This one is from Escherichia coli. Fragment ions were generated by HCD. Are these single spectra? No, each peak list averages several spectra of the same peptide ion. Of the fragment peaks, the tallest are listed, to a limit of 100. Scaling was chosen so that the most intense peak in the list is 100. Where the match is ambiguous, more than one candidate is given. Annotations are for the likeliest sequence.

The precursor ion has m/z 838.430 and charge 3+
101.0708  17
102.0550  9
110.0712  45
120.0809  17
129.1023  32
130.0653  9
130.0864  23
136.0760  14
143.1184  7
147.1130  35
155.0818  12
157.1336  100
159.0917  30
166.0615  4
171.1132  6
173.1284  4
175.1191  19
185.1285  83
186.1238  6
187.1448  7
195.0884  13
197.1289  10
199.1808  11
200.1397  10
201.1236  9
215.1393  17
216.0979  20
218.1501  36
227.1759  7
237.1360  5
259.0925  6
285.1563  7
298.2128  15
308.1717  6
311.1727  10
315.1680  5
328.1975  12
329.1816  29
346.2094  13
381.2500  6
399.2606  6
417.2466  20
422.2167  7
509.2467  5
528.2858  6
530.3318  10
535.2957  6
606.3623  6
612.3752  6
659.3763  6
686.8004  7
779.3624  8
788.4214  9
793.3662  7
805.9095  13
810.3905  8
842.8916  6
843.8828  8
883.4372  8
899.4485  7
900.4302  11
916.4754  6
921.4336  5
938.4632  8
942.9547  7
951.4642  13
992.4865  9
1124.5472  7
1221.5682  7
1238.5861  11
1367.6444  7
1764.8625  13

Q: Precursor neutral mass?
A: First m/z − 1.00728, then × 3: 2512.268 Da.

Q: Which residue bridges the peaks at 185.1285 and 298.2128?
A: Subtraction gives 113.0843, which matches the residue mass of leucine or isoleucine (L/I) (113.0841).

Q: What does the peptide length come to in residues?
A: Number of residues: 22.

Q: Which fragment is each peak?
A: y1 +K at 147.1130; y2 +A at 218.1501; y3 +Q at 346.2094; y4 +A at 417.2466; y5 +L at 530.3318; y6 +E at 659.3763; y7 +E(+21.98) at 810.3905; y8 +Q at 938.4632; y9 +W at 1124.5472; y10 +N at 1238.5861; y11 +E at 1367.6444; y15 at 1764.8625; y16++ +H at 951.4642; b2 +AL at 185.1285; b3 +L at 298.2128; b4 +T at 399.2606; b6 +NV at 612.3752; b14++ at 788.4214; b17++ +QE(+21.98)E at 992.4865; y1-H2O at 129.1023; y1-NH3 at 130.0864; y2-H2O at 200.1397; y2-NH3 at 201.1236; y3-H2O at 328.1975; y3-NH3 at 329.1816; y7-NH3 at 793.3662; y8-NH3 at 921.4336; y10-NH3 at 1221.5682; y16-NH3++ at 942.9547; b4-H2O at 381.2500; a2 at 157.1336; int(GL-CO) at 143.1184; int(GL) at 171.1132; int(LT-CO) at 187.1448; int(HG) at 195.0884; int(LT-H2O) at 197.1289; int(LL-CO) at 199.1808; int(LT) at 215.1393; int(TN) at 216.0979; int(LL) at 227.1759; int(VH) at 237.1360; int(GLN) at 285.1563; int(HGL) at 308.1717; int(TNV) at 315.1680; int(HGLN) at 422.2167; Q immonium at 101.0708; E immonium at 102.0550; H immonium at 110.0712; W immonium at 159.0917

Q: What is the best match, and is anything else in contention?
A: ALLTNVHGLNLENWQEELAQAK, carrying a sodium ion in place of a proton (+21.982 Da) at an undetermined site
Match confidence: 0.99